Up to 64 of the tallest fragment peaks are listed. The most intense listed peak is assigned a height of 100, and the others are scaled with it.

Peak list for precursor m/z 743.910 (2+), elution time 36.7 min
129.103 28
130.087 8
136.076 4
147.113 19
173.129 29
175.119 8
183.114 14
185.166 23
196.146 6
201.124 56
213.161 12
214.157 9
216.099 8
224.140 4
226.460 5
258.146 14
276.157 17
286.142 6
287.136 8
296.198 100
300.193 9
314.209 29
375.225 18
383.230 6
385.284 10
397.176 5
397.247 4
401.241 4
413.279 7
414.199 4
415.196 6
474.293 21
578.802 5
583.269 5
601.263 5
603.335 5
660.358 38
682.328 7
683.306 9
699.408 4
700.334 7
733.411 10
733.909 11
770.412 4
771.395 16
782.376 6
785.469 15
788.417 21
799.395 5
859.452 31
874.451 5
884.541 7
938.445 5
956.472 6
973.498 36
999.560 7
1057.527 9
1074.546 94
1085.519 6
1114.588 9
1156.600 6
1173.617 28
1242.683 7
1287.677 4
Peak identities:
129.103 y1-H2O
130.087 y1-NH3
147.113 y1
173.129 a2
183.114 b2-H2O
185.166 int(LV-CO)
201.124 b2
213.161 int(LV)
216.099 int(TN)
258.146 y2-H2O
276.157 y2
286.142 int(GEV)
287.136 int(TNA)
296.198 b3-H2O
300.193 int(SLV)
314.209 b3
375.225 y3
385.284 a4
401.241 int(SLVT)
413.279 b4
414.199 int(QGEV)
415.196 int(TNAQ)
474.293 y4
578.802 y11-NH3 2+
603.335 y5
660.358 y6
699.408 b7
770.412 y7-H2O
771.395 y7-NH3
788.417 y7
859.452 y8
956.472 y9-NH3
973.498 y9
1057.527 y10-NH3
1074.546 y10
1173.617 y11
Likeliest peptide: LSLVTNAQGEVVEK
Confidence: 99%
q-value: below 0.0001
Precursor neutral mass: 1485.805 Da

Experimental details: Cleavage enzyme: trypsin. Peptides were fragmented with HCD.